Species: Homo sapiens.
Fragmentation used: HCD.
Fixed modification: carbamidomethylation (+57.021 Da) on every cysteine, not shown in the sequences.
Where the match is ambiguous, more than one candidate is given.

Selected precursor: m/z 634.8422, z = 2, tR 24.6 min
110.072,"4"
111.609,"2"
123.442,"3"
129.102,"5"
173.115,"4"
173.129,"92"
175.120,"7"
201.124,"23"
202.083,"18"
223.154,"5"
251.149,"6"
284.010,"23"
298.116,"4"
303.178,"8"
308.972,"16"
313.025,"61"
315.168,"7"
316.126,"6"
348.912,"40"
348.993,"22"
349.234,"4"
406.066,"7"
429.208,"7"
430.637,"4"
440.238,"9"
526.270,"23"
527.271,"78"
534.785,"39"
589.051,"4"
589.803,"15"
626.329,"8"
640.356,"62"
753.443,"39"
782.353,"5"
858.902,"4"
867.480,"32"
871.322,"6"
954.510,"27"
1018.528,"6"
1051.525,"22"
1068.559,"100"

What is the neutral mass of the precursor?
Mass (neutral) 1267.670 Da, computed as (m/z − 1.00728) × 2.

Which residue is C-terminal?
R, arginine.

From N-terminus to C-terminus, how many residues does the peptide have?
11 residues long.

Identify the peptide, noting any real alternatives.
TVNSNLISHQR
Reliability: confident

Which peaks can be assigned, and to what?
110.07: imm. H; 173.13: a2+; 175.12: y1+; 201.12: b2+; 202.08: internal NS; 298.12: internal NSN-H2O; 303.18: y2+; 315.17: b3+; 316.13: internal NSN; 429.21: internal NSNL; 440.24: y3+; 526.27: y9-NH3++; 527.27: y4+; 534.79: y9++; 626.33: precursor-NH3++; 640.36: y5+; 753.44: y6+; 867.48: y7+; 954.51: y8+; 1051.53: y9-NH3+; 1068.56: y9+

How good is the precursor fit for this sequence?
Using the theoretical m/z of 634.8389, one obtains an error of +5.2 ppm.